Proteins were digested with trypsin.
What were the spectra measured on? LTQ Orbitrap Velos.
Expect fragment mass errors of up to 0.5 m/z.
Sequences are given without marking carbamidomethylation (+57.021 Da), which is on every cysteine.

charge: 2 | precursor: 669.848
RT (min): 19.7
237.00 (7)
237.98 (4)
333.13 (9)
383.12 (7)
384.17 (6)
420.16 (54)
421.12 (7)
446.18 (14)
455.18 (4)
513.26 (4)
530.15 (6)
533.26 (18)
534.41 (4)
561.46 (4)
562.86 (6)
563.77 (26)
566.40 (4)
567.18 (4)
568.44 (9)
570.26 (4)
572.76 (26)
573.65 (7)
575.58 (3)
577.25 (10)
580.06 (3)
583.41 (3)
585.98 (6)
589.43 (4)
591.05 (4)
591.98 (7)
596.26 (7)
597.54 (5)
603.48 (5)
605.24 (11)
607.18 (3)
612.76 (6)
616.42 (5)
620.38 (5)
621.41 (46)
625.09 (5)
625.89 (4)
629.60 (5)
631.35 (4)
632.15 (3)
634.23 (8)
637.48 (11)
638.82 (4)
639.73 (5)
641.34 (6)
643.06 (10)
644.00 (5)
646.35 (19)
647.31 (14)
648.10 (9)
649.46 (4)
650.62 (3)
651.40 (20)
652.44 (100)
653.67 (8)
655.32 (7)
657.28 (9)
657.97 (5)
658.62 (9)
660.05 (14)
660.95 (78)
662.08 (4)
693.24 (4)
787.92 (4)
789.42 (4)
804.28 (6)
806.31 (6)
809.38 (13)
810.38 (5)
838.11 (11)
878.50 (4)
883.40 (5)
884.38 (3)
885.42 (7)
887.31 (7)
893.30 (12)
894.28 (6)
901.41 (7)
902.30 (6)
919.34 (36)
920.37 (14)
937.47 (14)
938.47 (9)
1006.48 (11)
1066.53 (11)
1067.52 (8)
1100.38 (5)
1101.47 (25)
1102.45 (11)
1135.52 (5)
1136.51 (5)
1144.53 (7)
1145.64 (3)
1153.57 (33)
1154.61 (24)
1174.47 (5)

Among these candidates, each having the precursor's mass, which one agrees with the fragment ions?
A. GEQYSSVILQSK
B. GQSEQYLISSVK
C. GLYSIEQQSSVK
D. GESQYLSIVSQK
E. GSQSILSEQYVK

Answer: B
Matched b and y ions by option: 4 for A, 15 for B, 7 for C, 6 for D and 4 for E.

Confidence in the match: 0.99
Peak annotations:
660.95 precursor-H2O²⁺
420.16 y(4)
919.34 b(8)
1153.57 y(10)
1154.61 y(10)+i
646.35 y(6)
533.26 y(5)
920.37 b(8)+i
937.47 y(8)
809.38 y(7)
1066.53 y(9)
1006.48 b(9)
577.25 y(10)²⁺
333.13 y(3)
938.47 y(8)+i
568.44 y(10)-H2O²⁺
1067.52 y(9)+i
901.41 b(8)-H2O
421.12 y(4)+i
806.31 b(7)
530.15 b(5)
1135.52 y(10)-H2O
810.38 y(7)+i
1174.47 b(11)-H2O
693.24 b(6)
534.41 y(5)+i